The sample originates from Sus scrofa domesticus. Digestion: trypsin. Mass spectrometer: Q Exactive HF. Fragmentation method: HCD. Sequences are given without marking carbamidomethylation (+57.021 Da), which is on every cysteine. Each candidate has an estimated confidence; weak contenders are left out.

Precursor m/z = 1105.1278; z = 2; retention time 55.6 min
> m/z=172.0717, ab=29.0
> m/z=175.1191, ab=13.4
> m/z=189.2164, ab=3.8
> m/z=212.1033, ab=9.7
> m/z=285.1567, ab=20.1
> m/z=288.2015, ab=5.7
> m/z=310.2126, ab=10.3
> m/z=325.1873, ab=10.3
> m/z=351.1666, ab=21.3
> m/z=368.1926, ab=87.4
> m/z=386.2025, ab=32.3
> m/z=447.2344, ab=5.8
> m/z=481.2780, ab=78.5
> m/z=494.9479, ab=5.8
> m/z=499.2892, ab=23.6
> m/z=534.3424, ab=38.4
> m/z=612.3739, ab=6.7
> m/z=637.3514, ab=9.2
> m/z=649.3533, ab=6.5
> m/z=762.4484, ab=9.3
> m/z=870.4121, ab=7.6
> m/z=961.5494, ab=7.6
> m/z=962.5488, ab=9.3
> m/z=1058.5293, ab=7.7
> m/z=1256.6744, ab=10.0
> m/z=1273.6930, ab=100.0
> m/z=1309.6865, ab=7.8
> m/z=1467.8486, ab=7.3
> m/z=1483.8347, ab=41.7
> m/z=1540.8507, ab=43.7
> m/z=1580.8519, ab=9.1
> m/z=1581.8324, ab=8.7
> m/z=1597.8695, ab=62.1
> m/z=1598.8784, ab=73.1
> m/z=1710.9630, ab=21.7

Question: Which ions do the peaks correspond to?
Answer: y1 175.1191 | y2 288.2015 | y4 534.3424 | y6 762.4484 | y9 961.5494 | y12 1273.6930 | y12++ 637.3514 | y14 1483.8347 | y15 1540.8507 | y16 1597.8695 | y17 1710.9630 | b1 172.0717 | b2 285.1567 | b3 386.2025 | b4 499.2892 | b5 612.3739 | y12-NH3 1256.6744 | y16-NH3 1580.8519 | b3-H2O 368.1926 | b4-H2O 481.2780 | int(PN) 212.1033 | int(IPN) 325.1873 | y16 iso1 1598.8784

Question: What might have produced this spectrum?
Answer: [Carbamyl]-QLTLLGGPIPNTGAALDFVLR (fairly confident)

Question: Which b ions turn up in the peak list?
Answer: b1, b2, b3, b4 and b5.

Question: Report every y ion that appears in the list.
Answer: y1, y2, y4, y6, y9, y12, y14, y15, y16 and y17.

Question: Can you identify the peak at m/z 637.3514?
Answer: m/z 637.3514 = y12++; the last 12 residues (PNTGAALDFVLR), charge 2+.